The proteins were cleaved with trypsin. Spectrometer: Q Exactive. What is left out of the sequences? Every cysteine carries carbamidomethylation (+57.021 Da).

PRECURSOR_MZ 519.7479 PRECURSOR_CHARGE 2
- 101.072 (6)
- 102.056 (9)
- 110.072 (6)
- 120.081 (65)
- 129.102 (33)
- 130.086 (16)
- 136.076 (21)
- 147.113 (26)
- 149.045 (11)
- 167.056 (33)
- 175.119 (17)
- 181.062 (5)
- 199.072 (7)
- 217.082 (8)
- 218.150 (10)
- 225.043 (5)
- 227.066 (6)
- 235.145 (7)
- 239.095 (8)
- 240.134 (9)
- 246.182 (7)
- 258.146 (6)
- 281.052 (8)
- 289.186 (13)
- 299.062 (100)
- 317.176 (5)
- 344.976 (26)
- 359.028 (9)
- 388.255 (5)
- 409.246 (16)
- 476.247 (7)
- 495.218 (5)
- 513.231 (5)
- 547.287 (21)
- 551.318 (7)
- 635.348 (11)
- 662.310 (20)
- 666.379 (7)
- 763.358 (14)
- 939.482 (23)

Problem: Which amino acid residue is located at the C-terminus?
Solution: Arginine, R.

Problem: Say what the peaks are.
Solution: a2 = 101.072, imm(F) = 120.081, y1 = 175.119, AVS-H2O internal = 240.134, AVS internal = 258.146, y4 = 476.247, y5 = 547.287, b7 = 662.310, y7 = 763.358

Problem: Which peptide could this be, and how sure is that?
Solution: GAFTDAVSDR - 99%

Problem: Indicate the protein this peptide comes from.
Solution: Sigma-54 dependent transcriptional regulator (TPE_1923, S5ZP51, Treponema pedis), residues 270 to 279.

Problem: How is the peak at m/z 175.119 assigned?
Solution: At m/z 175.119 the ion is y1, which denotes the last residue (R), charge 1+.

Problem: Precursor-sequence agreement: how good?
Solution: Referenced to the computed m/z of 519.7462, the error is +3.3 ppm.

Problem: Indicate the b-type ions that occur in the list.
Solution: b7.